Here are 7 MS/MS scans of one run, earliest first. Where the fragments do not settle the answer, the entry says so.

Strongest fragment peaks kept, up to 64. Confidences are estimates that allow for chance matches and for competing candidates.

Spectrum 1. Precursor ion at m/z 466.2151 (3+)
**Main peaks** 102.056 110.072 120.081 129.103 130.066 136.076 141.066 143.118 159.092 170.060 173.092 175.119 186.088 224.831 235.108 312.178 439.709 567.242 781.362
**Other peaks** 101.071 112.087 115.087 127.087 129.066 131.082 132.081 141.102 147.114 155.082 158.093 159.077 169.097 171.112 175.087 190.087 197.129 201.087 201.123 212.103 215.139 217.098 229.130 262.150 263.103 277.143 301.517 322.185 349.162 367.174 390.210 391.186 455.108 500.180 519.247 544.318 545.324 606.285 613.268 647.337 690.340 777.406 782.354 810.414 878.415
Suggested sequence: DFGGAAPPAGEN[Deamidated]HR
Estimated probability: 0.70
Marked peaks: 101.07 -> internal-GA-CO, 102.06 -> E immonium, 110.07 -> H immonium, 112.09 -> R-NH3 immonium, 120.08 -> F immonium, 129.07 -> internal-GA, 141.10 -> internal-AP-CO, 158.09 -> y1-NH3, 169.10 -> internal-AP, 175.12 -> y1, 186.09 -> internal-GGA, 235.11 -> a2, 263.10 -> b2, 312.18 -> y2, 391.19 -> y7²⁺, 439.71 -> y8²⁺, 567.24 -> internal-PPAGEN[Deamidated], 613.27 -> y5, 781.36 -> y7, 878.42 -> y8

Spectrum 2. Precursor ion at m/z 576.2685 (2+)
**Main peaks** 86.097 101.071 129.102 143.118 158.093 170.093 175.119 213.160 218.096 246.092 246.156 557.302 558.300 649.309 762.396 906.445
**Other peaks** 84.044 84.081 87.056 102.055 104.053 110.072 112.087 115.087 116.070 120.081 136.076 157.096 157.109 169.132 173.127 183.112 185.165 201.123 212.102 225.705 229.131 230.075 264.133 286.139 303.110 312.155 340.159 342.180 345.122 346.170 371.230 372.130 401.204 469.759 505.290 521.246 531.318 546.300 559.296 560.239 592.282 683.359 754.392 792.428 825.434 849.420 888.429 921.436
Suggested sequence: [Carbamidomethyl]-GMGSLGAMQSR
Estimated probability: 0.55
Close rivals: GM[Carbamidomethyl]GSLGAMQSR, 0.15
Too few site-determining ions to place the modification firmly.
Marked peaks for the leading candidate: 84.04 -> Q-NH3 immonium, 86.10 -> L/I immonium, 87.06 -> a1, 101.07 -> Q immonium, 104.05 -> M immonium, 112.09 -> R-NH3 immonium, 157.11 -> y1-H2O, 158.09 -> y1-NH3, 175.12 -> y1, 218.10 -> a2, 246.09 -> b2, 303.11 -> b3, 372.13 -> b4-H2O, 521.25 -> y4, 560.24 -> b6, 592.28 -> y5, 649.31 -> y6, 762.40 -> y7, 849.42 -> y8, 888.43 -> y9-H2O, 906.45 -> y9

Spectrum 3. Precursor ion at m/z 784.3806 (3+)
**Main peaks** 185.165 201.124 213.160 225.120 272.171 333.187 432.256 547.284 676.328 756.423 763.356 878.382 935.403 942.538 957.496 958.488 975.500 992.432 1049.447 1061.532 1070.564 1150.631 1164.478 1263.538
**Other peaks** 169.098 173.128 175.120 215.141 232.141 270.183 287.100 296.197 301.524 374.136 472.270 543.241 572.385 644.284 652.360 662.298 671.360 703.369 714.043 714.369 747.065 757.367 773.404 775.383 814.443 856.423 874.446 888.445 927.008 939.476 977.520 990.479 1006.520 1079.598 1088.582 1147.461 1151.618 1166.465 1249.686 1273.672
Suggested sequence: VTITKDDTTIVDGGGN[Deamidated]SEDVTGR
Estimated probability: 0.99
Modified residues: deamidation on N16
Marked peaks: 173.13 -> a2, 175.12 -> y1, 185.17 -> internal-IV-CO, 201.12 -> b2, 213.16 -> internal-IV, 215.14 -> internal-TI, 232.14 -> y2, 287.10 -> internal-DGGG, 296.20 -> b3-H2O, 333.19 -> y3, 432.26 -> y4, 547.28 -> y5, 671.36 -> b13-H2O²⁺, 676.33 -> y6, 763.36 -> y7, 773.40 -> b7, 874.45 -> b8, 878.38 -> y8, 935.40 -> y9, 957.50 -> b9-H2O, 958.49 -> b9-NH3, 975.50 -> b9, 992.43 -> y10, 1049.45 -> y11, 1070.56 -> b10-H2O, 1088.58 -> b10, 1147.46 -> y12-NH3, 1164.48 -> y12, 1263.54 -> y13

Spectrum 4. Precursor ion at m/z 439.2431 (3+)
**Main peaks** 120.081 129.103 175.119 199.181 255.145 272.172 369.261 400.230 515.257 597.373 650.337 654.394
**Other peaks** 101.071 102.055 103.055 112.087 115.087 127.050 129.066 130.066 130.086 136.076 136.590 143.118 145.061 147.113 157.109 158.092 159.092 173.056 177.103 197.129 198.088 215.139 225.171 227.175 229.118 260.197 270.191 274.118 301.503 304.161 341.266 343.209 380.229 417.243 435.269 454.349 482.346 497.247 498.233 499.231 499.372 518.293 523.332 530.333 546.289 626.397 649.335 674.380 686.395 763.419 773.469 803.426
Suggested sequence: RLVLDGFN[Deamidated]GAPR
Estimated probability: 0.99
Modified residues: deamidation on N8
Marked peaks: 101.07 -> internal-GA-CO, 112.09 -> R-NH3 immonium, 120.08 -> F immonium, 129.07 -> internal-GA, 136.59 -> y2²⁺, 145.06 -> internal-DG-CO, 157.11 -> y1-H2O, 158.09 -> y1-NH3, 173.06 -> internal-DG, 175.12 -> y1, 229.12 -> internal-LD, 255.15 -> y2-NH3, 270.19 -> b2, 272.17 -> y2, 341.27 -> a3, 343.21 -> y3, 369.26 -> b3, 400.23 -> y4, 454.35 -> a4, 482.35 -> b4, 498.23 -> y5-NH3, 515.26 -> y5, 597.37 -> b5, 626.40 -> a6, 654.39 -> b6

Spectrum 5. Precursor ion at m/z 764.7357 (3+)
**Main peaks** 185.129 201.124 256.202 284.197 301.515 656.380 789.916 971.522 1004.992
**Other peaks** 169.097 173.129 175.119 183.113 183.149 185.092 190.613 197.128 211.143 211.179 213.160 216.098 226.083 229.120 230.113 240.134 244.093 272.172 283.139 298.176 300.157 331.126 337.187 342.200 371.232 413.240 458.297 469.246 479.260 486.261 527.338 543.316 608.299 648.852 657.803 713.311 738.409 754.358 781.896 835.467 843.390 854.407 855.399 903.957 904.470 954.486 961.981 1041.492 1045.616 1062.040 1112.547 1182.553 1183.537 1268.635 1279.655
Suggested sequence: [Carbamidomethyl]-ILSDLDPANPLDSLDEVRPR
Estimated probability: 0.70
Marked peaks: 169.10 -> internal-PA, 173.13 -> internal-LS-CO, 175.12 -> y1, 183.11 -> internal-LS-H2O, 183.15 -> internal-PL-CO, 201.12 -> internal-LS, 211.14 -> internal-PL, 229.12 -> internal-DL, 256.20 -> a2, 272.17 -> y2, 283.14 -> internal-PAN, 284.20 -> b2, 371.23 -> b3, 486.26 -> b4, 527.34 -> y4, 648.85 -> y11²⁺, 656.38 -> y5, 789.92 -> y14²⁺, 903.96 -> y16²⁺, 954.49 -> y8-NH3, 971.52 -> y8, 1004.99 -> y18²⁺, 1279.66 -> y11-NH3

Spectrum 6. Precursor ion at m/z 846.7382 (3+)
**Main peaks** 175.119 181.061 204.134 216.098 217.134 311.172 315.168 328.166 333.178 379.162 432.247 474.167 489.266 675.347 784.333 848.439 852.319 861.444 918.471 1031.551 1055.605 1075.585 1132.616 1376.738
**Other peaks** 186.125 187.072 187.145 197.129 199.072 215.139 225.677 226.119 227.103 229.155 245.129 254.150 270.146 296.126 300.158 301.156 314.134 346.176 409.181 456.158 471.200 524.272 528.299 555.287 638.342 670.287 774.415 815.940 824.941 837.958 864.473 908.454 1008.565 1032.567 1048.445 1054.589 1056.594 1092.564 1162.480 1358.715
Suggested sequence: SQYPESC[Carbamidomethyl]PVNPFTLGSVWGVEK[Carbamidomethyl]
Estimated probability: 0.75
Marked peaks: 186.13 -> y1-H2O, 187.15 -> internal-TL-CO, 197.13 -> internal-PV, 199.07 -> b2-NH3, 204.13 -> y1, 215.14 -> internal-TL, 216.10 -> b2, 217.13 -> internal-PF-CO, 227.10 -> internal-PE, 245.13 -> internal-PF, 296.13 -> internal-PES-H2O, 311.17 -> internal-PVN, 314.13 -> internal-PES, 315.17 -> y2-H2O, 328.17 -> internal-PFT-H2O, 333.18 -> y2, 346.18 -> internal-PFT, 379.16 -> b3, 432.25 -> y3, 471.20 -> internal-C[Carbamidomethyl]PVN, 474.17 -> internal-PESC[Carbamidomethyl], 489.27 -> y4, 670.29 -> internal-PESC[Carbamidomethyl]PV, 675.35 -> y5, 774.42 -> y6, 852.32 -> b7, 861.44 -> y7, 918.47 -> y8, 1031.55 -> y9, 1048.45 -> b9, 1132.62 -> y10, 1162.48 -> b10, 1358.72 -> y12-H2O, 1376.74 -> y12

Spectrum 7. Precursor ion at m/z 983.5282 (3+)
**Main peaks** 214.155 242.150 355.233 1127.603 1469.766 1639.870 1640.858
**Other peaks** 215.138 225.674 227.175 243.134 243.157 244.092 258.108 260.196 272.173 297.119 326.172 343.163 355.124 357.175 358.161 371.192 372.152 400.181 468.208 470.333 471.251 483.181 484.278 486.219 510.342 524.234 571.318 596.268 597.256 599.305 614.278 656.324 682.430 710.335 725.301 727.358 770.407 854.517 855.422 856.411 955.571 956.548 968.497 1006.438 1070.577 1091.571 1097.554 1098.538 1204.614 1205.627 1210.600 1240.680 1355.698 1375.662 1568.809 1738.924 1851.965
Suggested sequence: [Carbamidomethyl]-ALLEQGADIEIVAVNDLGDTATTAHLLK
Estimated probability: 0.75
Marked peaks: 214.16 -> a2, 215.14 -> internal-LE-CO, 227.18 -> internal-LL, 242.15 -> b2, 243.13 -> internal-LE, 244.09 -> internal-GAD, 258.11 -> internal-EQ, 260.20 -> y2, 343.16 -> internal-NDL, 355.23 -> b3, 357.18 -> internal-GADI, 358.16 -> internal-DIE, 371.19 -> internal-LEQ, 372.15 -> internal-QGAD, 400.18 -> internal-AVND, 484.28 -> b4, 510.34 -> y4, 682.43 -> y6, 854.52 -> y8, 855.42 -> b8, 955.57 -> y9, 968.50 -> b9, 1070.58 -> y10, 1097.55 -> b10, 1127.60 -> y11, 1240.68 -> y12, 1355.70 -> y13, 1469.77 -> y14, 1568.81 -> y15, 1639.87 -> y16, 1738.92 -> y17

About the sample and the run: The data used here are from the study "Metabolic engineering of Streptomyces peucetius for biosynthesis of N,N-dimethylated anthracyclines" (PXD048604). Sample: Streptomyces peucetius subsp. caesius. The digesting enzyme was trypsin. Fragmentation was carried out by HCD, with Q Exactive HF as the instrument.